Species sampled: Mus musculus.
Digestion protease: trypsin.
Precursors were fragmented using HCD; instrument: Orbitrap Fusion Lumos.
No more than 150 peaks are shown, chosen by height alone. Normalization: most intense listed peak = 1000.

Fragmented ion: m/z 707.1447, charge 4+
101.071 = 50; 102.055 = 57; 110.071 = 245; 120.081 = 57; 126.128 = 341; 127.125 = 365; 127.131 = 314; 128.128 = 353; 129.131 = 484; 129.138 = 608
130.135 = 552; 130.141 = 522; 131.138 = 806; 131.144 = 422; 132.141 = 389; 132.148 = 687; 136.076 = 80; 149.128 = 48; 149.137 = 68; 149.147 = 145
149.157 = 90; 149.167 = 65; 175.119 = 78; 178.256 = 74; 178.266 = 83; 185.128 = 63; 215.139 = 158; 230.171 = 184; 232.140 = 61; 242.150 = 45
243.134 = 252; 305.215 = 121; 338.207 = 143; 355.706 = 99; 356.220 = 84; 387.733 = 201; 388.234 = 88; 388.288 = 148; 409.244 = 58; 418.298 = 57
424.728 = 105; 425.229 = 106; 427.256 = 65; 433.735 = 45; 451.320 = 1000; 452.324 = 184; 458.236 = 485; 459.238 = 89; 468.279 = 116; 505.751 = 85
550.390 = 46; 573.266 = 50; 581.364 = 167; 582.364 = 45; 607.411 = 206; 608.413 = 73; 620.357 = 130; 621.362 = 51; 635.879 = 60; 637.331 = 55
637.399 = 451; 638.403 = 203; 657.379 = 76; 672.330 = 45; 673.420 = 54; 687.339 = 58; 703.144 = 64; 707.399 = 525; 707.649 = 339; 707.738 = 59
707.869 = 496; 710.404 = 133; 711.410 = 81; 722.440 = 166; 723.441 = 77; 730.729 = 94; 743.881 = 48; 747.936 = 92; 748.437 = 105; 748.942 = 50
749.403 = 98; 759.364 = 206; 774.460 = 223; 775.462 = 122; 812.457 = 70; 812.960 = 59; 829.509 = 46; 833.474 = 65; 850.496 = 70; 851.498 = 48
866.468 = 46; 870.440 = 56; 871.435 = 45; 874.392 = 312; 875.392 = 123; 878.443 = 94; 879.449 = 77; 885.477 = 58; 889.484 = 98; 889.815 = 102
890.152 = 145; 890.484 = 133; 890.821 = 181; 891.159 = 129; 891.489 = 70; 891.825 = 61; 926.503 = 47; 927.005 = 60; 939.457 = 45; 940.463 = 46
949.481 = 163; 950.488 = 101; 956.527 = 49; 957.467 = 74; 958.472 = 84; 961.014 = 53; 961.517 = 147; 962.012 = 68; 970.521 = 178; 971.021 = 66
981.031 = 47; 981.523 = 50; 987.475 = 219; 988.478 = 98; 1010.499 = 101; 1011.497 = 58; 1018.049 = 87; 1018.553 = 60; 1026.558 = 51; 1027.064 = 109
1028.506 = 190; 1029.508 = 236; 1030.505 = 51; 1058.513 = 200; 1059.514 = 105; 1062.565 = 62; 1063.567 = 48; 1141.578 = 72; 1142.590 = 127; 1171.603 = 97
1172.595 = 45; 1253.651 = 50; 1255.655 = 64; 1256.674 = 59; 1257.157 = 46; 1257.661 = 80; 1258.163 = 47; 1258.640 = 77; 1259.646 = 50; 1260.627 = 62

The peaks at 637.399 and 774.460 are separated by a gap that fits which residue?
Observed difference: 137.061. Matching residue: histidine (H). Residue mass: 137.059.

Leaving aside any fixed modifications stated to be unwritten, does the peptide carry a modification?
Affirmative: a TMTpro tag on the N-terminus, a TMTpro tag on K8 and a TMTpro tag on K16.

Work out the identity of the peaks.
y1 +K[TMTpro] = 451.320, y2 +W = 637.399, y3 +H = 774.460, y3^2+ = 387.733, b3 +[TMTpro]-SLD = 620.357, b4 +E = 749.403, b5 +E = 878.443, b6 +A = 949.481, b7 +I = 1062.565, b8^2+ +K[TMTpro] = 747.936, b9^2+ +E = 812.457, b11^2+ +NN = 926.503, b13^2+ +SI = 1026.558, b12-18^2+ = 961.014, b13-17^2+ = 1018.049, imm. E = 102.055, imm. H = 110.071, whole tag = 305.215, tag reporter = 126.128, tag reporter = 127.125, tag reporter = 127.131, tag reporter = 128.128, tag reporter = 129.131, tag reporter = 129.138, tag reporter = 130.135, tag reporter = 130.141, tag reporter = 131.138, tag reporter = 131.144, tag reporter = 132.141, tag reporter = 132.148, y3^2+ M+1 = 388.234, y1 M+1 = 452.324, b3 M+1 = 621.362, y2 M+1 = 638.403, b8^2+ M+1 = 748.437, b8^2+ M+2 = 748.942, y3 M+1 = 775.462, b9^2+ M+1 = 812.960, b5 M+1 = 879.449, b11^2+ M+1 = 927.005, b6 M+1 = 950.488, b13-17^2+ M+1 = 1018.553, b13^2+ M+1 = 1027.064, b7 M+1 = 1063.567

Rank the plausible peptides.
[TMTpro]-SLDEEAIK[TMTpro]ENNSIHWK[TMTpro] (near certain)

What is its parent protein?
Murinoglobulin-1 (Mug1, P28665), residues 1171 to 1186; the same sequence is also encoded elsewhere (other genes: 1).

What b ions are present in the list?
b3, b4, b5, b6, b7, b8, b9, b11 and b13.

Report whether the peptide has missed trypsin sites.
1 (after K8).

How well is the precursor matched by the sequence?
m/z calculated: 707.1458. Resulting error: -1.6 ppm.